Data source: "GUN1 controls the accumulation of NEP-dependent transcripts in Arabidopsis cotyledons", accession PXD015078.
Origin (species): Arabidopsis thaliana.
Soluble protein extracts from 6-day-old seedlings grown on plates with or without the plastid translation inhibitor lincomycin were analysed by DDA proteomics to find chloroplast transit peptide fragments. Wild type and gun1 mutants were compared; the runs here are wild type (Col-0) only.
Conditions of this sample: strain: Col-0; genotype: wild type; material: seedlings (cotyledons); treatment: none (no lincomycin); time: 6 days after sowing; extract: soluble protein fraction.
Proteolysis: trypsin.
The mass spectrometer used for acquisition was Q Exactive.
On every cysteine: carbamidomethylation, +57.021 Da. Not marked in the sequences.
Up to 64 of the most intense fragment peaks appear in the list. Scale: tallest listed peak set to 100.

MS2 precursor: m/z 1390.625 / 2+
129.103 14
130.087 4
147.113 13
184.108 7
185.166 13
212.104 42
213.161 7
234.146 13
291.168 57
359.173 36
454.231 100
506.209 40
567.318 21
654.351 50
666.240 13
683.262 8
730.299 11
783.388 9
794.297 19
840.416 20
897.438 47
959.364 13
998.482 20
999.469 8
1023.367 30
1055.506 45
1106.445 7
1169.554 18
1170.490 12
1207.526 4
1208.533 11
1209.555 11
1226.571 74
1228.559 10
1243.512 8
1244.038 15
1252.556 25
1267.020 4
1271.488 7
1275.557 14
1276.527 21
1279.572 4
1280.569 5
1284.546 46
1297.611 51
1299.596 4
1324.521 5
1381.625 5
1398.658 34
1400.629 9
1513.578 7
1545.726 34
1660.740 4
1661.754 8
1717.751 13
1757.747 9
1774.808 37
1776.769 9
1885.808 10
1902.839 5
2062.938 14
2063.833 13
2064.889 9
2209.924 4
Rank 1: VIPNFM[+15.9949]CQGGDFTAGNGTGGESIYGSK 99%
PTMs: oxidation on M6 | Calculated mass: 2779.2218 Da | Intensity explained: 80% | Bond coverage: 21 of 26 | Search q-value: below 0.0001 | Protein match: Peptidyl-prolyl cis-trans isomerase CYP18-3 (CYP18-3, P34790) | Taxon: Arabidopsis thaliana | Neutral mass: 2779.235 Da | Residues the ladder does not order: V1-I2, P3-F5, M6-C7
Assigned peaks:
129.103 14 y1-18
130.087 4 y1-17
147.113 13 y1
184.108 7 int PN-28
185.166 13 a2
212.104 42 int PN
213.161 7 b2
234.146 13 y2
291.168 57 y3
359.173 36 int PNF
454.231 100 y4
506.209 40 int PNFM[+15.9949]
567.318 21 y5
654.351 50 y6
666.240 13 int PNFM[+15.9949]C
683.262 8 ?
730.299 11 ?
783.388 9 y7
794.297 19 int PNFM[+15.9949]CQ
840.416 20 y8
897.438 47 y9
959.364 13 ?
998.482 20 y10
999.469 8 ?
1023.367 30 ?
1055.506 45 y11
1106.445 7 ?
1169.554 18 y12
1170.490 12 y23-17(2+)
1207.526 4 ?
1208.533 11 ?
1209.555 11 y13-17
1226.571 74 y13
1228.559 10 ?
1243.512 8 ?
1244.038 15 ?
1252.556 25 y25-64(2+)
1267.020 4 ?
1271.488 7 ?
1275.557 14 y25-18(2+)
1276.527 21 ?
1279.572 4 ?
1280.569 5 y14-17
1284.546 46 y25(2+)
1297.611 51 y14
1299.596 4 ?
1324.521 5 ?
1381.625 5 precursor-18(2+)
1398.658 34 y15
1400.629 9 ?
1513.578 7 ?
1545.726 34 y16
1660.740 4 y17
1661.754 8 b16-64
1717.751 13 ?
1757.747 9 y19-17
1774.808 37 y19
1776.769 9 ?
1885.808 10 y20-17
1902.839 5 y20
2062.938 14 ?
2063.833 13 ?
2064.889 9 ?
2209.924 4 y22